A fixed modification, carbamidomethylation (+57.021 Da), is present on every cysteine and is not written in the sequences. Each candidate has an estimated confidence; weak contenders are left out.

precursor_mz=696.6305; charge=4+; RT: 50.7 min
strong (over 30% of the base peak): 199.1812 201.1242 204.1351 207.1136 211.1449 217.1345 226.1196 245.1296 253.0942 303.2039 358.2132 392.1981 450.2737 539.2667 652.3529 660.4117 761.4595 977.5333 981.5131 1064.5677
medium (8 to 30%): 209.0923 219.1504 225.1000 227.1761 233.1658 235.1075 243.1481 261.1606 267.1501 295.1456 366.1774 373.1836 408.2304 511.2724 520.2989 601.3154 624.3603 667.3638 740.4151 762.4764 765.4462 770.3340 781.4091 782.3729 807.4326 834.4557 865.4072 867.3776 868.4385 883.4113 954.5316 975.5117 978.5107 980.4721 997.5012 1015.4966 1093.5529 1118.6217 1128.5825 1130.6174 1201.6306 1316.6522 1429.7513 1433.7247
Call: LSFNKPFFFLIIDHSTDTPLFVGK
Confidence: very strong
Calculated monoisotopic mass: 2782.4734 Da
Cleavages seen: 13 of 23
Residues the ladder does not order: L1-S2, F3-F7, T16-D17, P19-L20, G23-K24
Peak assignments:
ion	m/z
y2	204.1351
y3	303.2039
y4	450.2737
y6	660.4117
y7	761.4595
y9	977.5333
y10	1064.5677
y11	1201.6306
y11 2+	601.3154
y12	1316.6522
y13	1429.7513
b2	201.1242
b7	834.4557
b9	1128.5825
int PLF	358.2132
int IDH	366.1774
int PFF	392.1981
int FFL	408.2304
int PFFF	539.2667
int PFFFL	652.3529

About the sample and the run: Species listed for the study: Rattus norvegicus and Cavia porcellus. The sample: run type: fraction series; material: cochlea (whole tissue); health: healthy; extract: SDS-PAGE in-gel trypsin digest; fraction: gel slice 4. Protease: trypsin. Acquisition details: instrument Q Exactive, fragmentation HCD.